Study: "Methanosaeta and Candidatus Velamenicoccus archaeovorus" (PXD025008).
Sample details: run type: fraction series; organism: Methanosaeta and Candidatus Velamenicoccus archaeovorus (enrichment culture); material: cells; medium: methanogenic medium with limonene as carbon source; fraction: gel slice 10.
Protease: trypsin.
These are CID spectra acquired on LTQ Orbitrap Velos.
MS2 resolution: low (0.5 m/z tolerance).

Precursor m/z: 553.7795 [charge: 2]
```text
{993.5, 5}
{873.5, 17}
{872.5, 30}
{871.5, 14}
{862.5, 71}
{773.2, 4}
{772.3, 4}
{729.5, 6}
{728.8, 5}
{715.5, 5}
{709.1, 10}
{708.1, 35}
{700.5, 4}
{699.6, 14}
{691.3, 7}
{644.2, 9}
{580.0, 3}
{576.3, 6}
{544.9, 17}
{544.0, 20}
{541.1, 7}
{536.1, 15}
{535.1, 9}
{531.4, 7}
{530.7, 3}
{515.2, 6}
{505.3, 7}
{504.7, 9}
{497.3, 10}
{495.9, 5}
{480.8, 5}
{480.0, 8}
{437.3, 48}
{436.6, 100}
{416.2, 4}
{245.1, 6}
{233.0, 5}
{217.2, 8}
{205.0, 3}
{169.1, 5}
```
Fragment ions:
- y5, 505.3
- y6 +A, 576.3
- y7 +D, 691.3
- y9 +GN, 862.5
- y10 +M, 993.5
- y10^2, 497.3
- b2 +LM, 245.1
- b4 +GN, 416.2
- b5 +D, 531.4
- a2, 217.2
Peptide matches:
#1 LMGNDAGTSLK	0.99
Modifications: none; Chemical formula: C45H79N13O17S; Precursor error: +0.6 ppm; Matched intensity: 23%; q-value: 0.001; Precursor neutral mass: 1105.544 Da